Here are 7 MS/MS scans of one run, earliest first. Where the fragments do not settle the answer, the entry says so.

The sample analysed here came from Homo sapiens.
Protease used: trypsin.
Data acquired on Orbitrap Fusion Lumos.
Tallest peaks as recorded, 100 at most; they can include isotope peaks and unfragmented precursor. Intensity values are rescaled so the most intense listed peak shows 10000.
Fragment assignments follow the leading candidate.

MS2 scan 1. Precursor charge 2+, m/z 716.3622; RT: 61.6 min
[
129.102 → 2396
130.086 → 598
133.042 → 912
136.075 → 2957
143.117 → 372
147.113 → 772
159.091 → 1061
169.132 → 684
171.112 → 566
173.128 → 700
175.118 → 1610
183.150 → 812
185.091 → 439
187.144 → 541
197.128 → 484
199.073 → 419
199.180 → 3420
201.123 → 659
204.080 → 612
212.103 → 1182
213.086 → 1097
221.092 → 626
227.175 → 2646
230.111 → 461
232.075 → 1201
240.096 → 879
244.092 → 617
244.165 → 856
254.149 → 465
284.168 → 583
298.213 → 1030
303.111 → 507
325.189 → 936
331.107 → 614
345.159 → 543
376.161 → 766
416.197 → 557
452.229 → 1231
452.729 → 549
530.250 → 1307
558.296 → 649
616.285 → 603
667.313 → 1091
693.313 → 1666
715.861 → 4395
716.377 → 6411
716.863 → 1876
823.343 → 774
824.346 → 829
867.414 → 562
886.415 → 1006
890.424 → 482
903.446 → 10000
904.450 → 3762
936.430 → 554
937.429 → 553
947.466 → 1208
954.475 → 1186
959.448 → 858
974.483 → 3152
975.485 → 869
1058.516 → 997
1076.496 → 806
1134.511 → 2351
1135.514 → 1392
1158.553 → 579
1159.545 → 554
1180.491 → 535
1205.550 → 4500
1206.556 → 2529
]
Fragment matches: y1 (175.12), y3 (530.25), y4 (693.31), y6 (903.45), y6(2+) (452.23), y7 (974.48), y8 (1134.51), y9 (1205.55), b2 (227.18), b3 (298.21), y2-NH3 (376.16), y6-NH3 (886.42), a2 (199.18), internal AC[Carbamidomethyl]-CO (204.08), internal AC[Carbamidomethyl] (232.08), internal AC[Carbamidomethyl]A (303.11), internal LAC[Carbamidomethyl] (345.16), internal LAC[Carbamidomethyl]A (416.20), immonium C(cam) (133.04), immonium Y (136.08), immonium W (159.09), y6(2+) iso1 (452.73), y6 iso1 (904.45), y7 iso1 (975.49), y8 iso1 (1135.51), y9 iso1 (1206.56)
Peptide: ILAC[Carbamidomethyl]APLYHW[Dioxidation]R (high, 90%)
Modifications: carbamidomethylation on C4 and dioxidation on W10
Monoisotopic mass: 1430.7129 Da
Intensity explained: 55%
Source protein: Integrin alpha-V (ITGAV, P06756)
Residues: 135-145
Precursor neutral mass: 1430.710 Da

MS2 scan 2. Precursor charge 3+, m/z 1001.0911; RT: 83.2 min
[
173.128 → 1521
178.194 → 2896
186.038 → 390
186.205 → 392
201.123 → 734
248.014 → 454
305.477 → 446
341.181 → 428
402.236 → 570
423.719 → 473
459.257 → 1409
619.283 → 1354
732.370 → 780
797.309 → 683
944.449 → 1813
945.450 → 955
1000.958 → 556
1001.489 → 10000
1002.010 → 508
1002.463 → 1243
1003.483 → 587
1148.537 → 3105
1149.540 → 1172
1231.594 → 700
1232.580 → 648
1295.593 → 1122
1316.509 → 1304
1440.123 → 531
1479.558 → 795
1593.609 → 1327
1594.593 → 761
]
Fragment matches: y4 (402.24), y5 (459.26), y6 (619.28), y7 (732.37), y9 (944.45), y11 (1148.54), b2 (201.12), b12 (1316.51), b13 (1479.56), b14 (1593.61), b14(2+) (797.31), a2 (173.13), y9 iso1 (945.45), y11 iso1 (1149.54)
Peptide: SLDQTDMHGDSEYNIM[Oxidation]FGPDIC[Carbamidomethyl]GPGTK (high, 90%)
Modifications: oxidation on M16 and carbamidomethylation on C22
Monoisotopic mass: 3000.2576 Da
Intensity explained: 44%
Source protein: Calreticulin (CALR, P27797)
Residues: 116-142
Precursor neutral mass: 3000.251 Da

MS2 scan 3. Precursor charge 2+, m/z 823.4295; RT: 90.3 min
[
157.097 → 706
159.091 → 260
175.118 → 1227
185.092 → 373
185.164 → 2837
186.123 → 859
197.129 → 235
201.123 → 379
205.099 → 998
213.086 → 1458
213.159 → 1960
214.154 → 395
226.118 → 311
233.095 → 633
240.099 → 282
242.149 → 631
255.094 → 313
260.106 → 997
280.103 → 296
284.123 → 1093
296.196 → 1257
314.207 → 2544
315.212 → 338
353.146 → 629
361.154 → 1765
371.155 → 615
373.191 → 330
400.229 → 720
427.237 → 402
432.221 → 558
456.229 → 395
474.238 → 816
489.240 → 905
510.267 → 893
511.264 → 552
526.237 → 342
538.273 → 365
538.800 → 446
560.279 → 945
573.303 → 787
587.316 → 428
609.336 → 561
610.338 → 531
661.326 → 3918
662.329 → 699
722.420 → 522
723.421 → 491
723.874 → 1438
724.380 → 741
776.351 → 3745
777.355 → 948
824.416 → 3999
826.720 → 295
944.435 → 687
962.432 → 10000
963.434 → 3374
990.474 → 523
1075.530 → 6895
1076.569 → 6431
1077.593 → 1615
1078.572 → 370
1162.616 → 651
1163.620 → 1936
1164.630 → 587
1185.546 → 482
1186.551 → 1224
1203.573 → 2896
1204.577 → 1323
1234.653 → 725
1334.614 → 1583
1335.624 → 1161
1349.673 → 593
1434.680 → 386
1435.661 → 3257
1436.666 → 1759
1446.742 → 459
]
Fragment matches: y1 (175.12), y3 (432.22), y4 (489.24), y5 (560.28), y6 (661.33), y7 (776.35), y8 (962.43), y9 (1075.53), y10 (1203.57), b2 (201.12), y8-H2O (944.44), y10-H2O (1185.55), y10-NH3 (1186.55), internal LQ-CO (214.15), internal LQ (242.15), immonium W (159.09), y6 iso1 (662.33), y7 iso1 (777.36), y8 iso1 (963.43), y10 iso1 (1204.58)
Peptide: TVKLQIWDTAGQER isolated at M+1 (moderate, 70%); TVLKQIWDTAGQER isolated at M+1 (very low, 10%); TVKLQ[Deamidated]IWDTAGQER (very low, 5%)
Precursor neutral mass: 1644.844 Da (M+1 peak)

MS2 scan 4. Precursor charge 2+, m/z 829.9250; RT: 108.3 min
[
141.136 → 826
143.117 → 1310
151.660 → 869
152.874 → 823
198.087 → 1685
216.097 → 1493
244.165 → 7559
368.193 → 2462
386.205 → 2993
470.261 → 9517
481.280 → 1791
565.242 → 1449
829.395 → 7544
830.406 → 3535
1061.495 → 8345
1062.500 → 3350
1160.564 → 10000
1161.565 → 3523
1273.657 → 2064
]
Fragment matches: y2 (244.17), y4 (470.26), y9 (1061.50), y10 (1160.56), y11 (1273.66), b4 (386.21), b4-H2O (368.19), b5-H2O (481.28), a2 (143.12), internal NT-H2O (198.09), internal NT (216.10), y9 iso1 (1062.50), y10 iso1 (1161.57)
Peptide: GINTLVTYD[Dehydrated]MVPEPK (very low, 25%); GINTLVT[Dehydrated]YDMVPEPK (very low, 10%)
Positional isomers that this scan does not fully resolve.
Precursor neutral mass: 1657.835 Da

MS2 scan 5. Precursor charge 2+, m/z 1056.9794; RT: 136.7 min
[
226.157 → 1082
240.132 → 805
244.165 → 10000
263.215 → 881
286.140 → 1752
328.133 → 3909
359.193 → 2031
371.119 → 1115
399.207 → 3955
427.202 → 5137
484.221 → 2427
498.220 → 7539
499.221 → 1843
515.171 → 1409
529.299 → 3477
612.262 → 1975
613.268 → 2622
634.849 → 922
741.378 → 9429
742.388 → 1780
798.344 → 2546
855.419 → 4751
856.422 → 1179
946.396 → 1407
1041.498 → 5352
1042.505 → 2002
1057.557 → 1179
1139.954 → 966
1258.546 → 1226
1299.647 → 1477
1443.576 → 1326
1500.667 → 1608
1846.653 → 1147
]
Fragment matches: y2 (244.17), y3 (359.19), y5 (529.30), y7 (741.38), y8 (855.42), y9 (1041.50), b3 (328.13), b4 (427.20), b5 (484.22), b6 (613.27), b12 (1258.55), y2-H2O (226.16), a4 (399.21), internal VGE (286.14), internal PDGID (498.22), internal PDGID iso1 (499.22), y8 iso1 (856.42), y9 iso1 (1042.51)
Peptide: C[Pyro-carbamidomethyl]IAVGESDGSIWNPDGIDPK (moderate, 70%)
Precursor neutral mass: 2111.944 Da

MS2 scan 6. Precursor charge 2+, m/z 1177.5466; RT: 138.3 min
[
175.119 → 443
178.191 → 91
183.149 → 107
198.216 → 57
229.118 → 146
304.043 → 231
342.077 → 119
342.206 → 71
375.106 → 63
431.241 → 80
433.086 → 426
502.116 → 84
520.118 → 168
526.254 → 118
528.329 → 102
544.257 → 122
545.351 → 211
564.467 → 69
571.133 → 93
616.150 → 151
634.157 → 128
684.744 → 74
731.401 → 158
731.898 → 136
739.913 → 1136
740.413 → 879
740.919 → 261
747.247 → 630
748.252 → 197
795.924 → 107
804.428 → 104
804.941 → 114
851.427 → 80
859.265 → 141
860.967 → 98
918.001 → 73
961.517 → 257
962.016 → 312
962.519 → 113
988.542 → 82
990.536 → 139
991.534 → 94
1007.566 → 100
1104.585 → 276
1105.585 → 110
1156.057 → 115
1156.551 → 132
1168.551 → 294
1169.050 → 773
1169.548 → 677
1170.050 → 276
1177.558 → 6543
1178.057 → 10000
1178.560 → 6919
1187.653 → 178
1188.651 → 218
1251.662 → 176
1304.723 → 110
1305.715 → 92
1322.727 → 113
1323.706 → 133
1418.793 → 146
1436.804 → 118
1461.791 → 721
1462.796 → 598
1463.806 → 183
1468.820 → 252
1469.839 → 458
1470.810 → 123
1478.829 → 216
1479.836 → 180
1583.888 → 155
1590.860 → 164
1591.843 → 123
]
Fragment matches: y1 (175.12), y4 (545.35), y8 (1007.57), y12 (1478.83), y12(2+) (739.91), y13(2+) (804.43), y14(2+) (860.97), y15(2+) (918.00), y16(2+) (961.52), b2 (304.04), b3 (433.09), b4 (520.12), b5 (634.16), b6 (747.25), y4-NH3 (528.33), y8-NH3 (990.54), y9-NH3 (1104.59), y10-NH3 (1251.66), y12-NH3 (1461.79), y12-NH3(2+) (731.40), y13-NH3 (1590.86), y13-NH3(2+) (795.92), b4-H2O (502.12), b5-H2O (616.15), b7-NH3 (859.27), p-H2O(2+) (1168.55), p-NH3(2+) (1169.05), p(2+) (1177.56), y12-NH3(2+) iso1 (731.90), y12(2+) iso1 (740.41), y12(2+) iso2 (740.92), b6 iso1 (748.25), y16(2+) iso1 (962.02), y16(2+) iso2 (962.52), y8-NH3 iso1 (991.53), y9-NH3 iso1 (1105.59), p-NH3(2+) iso1 (1169.55), p-NH3(2+) iso2 (1170.05), p(2+) iso1 (1178.06), p(2+) iso2 (1178.56), y12-NH3 iso1 (1462.80), y12-NH3 iso2 (1463.81), y12 iso1 (1479.84)
Peptide: C[Pyro-carbamidomethyl]C[Carbamidomethyl]ESNLEPLFNGYIETLRR (high, 90%)
Modifications: cyclised carbamidomethylation on C1 and carbamidomethylation on C2
Monoisotopic mass: 2353.0831 Da
Intensity explained: 90%
Precursor neutral mass: 2353.079 Da

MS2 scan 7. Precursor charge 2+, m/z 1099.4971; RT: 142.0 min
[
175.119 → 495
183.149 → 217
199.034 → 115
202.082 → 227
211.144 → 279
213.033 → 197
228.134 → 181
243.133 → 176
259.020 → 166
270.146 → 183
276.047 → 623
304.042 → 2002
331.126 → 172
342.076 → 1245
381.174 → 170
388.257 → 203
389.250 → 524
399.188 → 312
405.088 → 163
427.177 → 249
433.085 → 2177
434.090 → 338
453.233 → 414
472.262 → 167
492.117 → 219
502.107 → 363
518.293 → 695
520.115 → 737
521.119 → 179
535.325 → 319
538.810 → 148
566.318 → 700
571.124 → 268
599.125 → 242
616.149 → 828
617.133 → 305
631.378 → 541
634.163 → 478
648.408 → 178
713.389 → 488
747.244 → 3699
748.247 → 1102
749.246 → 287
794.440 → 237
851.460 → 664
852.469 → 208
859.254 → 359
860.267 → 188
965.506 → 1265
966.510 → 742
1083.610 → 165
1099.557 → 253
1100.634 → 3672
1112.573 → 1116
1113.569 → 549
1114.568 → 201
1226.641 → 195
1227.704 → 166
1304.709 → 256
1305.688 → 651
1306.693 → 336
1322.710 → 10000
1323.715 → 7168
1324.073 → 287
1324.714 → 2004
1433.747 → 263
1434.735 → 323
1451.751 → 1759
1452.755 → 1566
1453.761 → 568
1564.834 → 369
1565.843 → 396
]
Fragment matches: y1 (175.12), y3 (389.25), y4 (518.29), y5 (631.38), y6 (794.44), y7 (851.46), y8 (965.51), y9 (1112.57), y11 (1322.71), y12 (1451.75), y13 (1564.83), b2 (304.04), b3 (433.09), b4 (520.12), b5 (634.16), b6 (747.24), y11-H2O (1304.71), y11-NH3 (1305.69), y12-H2O (1433.75), y12-NH3 (1434.74), b4-H2O (502.11), b5-H2O (616.15), b5-NH3 (617.13), b7-NH3 (859.25), a2 (276.05), a3 (405.09), a4 (492.12), internal PL-CO (183.15), internal SN (202.08), internal PL (211.14), internal NL (228.13), internal LE (243.13), internal ESN (331.13), b3 iso1 (434.09), b4 iso1 (521.12), b6 iso1 (748.25), b6 iso2 (749.25), y7 iso1 (852.47), y8 iso1 (966.51), y9 iso1 (1113.57), y9 iso2 (1114.57), y11-NH3 iso1 (1306.69), y11 iso1 (1323.72), y11 iso2 (1324.71), y12 iso1 (1452.76), y12 iso2 (1453.76), y13 iso1 (1565.84)
Peptide: C[Pyro-carbamidomethyl]C[Carbamidomethyl]ESNLEPLFNGYIETLR (high, 90%)
Modifications: cyclised carbamidomethylation on C1 and carbamidomethylation on C2
Monoisotopic mass: 2196.9820 Da
Intensity explained: 82%
Precursor neutral mass: 2196.980 Da